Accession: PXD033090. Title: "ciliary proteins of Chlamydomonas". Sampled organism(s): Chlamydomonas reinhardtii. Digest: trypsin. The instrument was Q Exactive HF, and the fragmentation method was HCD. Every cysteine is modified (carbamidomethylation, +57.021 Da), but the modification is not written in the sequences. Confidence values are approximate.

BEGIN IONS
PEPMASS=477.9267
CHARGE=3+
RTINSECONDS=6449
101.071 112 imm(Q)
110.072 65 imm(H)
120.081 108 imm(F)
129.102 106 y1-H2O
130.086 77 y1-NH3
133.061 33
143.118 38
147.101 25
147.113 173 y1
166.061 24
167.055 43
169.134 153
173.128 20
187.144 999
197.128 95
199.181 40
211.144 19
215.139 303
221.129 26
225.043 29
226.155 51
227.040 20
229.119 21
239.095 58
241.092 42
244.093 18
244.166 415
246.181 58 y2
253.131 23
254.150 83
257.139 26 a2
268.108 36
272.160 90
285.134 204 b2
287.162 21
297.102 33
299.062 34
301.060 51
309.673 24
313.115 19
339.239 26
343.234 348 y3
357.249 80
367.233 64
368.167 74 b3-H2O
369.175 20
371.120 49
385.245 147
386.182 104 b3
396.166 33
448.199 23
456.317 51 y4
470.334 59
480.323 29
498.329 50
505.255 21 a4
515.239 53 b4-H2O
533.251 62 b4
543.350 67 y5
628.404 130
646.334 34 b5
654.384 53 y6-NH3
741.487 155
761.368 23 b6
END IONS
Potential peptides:
- FHTFLDQSLPVK (99%)
PTMs: none
Molecular formula: C68H102N16O18
Calculated monoisotopic mass: 1430.7558 Da
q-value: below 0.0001
Precursor neutral mass: 1430.758 Da